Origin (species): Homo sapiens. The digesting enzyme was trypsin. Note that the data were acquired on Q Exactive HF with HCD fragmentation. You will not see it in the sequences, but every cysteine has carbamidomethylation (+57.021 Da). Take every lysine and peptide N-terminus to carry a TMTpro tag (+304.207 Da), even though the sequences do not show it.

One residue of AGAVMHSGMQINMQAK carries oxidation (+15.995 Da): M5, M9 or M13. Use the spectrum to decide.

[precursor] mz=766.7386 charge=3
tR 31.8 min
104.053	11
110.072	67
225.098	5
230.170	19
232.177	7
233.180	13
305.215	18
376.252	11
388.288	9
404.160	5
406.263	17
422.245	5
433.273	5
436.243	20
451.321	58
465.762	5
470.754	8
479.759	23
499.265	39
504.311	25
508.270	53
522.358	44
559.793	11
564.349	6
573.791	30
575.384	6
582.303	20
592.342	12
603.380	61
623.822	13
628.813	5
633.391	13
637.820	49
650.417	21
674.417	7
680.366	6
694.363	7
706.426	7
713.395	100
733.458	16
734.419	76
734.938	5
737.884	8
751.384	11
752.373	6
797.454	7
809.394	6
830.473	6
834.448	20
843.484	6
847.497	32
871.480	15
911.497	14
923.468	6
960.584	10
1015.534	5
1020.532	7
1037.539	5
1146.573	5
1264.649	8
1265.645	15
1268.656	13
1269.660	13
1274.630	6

ion(s): b9^2 at 573.791, b10^2 at 637.820 and y5 at 911.497 | fits: M13 | does not fit: M9. The signal assigned to b8^2 at 508.270, b10^2 at 637.820 and b5 at 734.419 is compatible with M13 and not with M5. site: M13 | peptide: AGAVMHSGMQINM[+15.9949]QAK.

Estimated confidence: 99%
Fragment matches:
- y1, 451.321
- y2, 522.358
- y3, 650.417
- y4, 797.454
- y5, 911.497
- b1, 376.252
- b2, 433.273
- b3, 504.311
- b4, 603.380
- b5, 734.419
- b6, 871.480
- b6^2, 436.243
- b7^2, 479.759
- b8, 1015.534
- b8^2, 508.270
- b9, 1146.573
- b9^2, 573.791
- b10, 1274.630
- b10^2, 637.820
- b11^2, 694.363
- b12^2, 751.384
- y3-NH3, 633.391
- y4-CH4SO, 733.458
- y5-CH4SO, 847.497
- y6-CH4SO, 960.584
- b7-H2O^2, 470.754
- b8-H2O^2, 499.265
- b10-H2O^2, 628.813
- a4, 575.384
- a5, 706.426
- a6, 843.484
- internal HS, 225.098
- internal SGMQ, 404.160
- Imm-M, 104.053
- Imm-H, 110.072
- tag ion, 305.215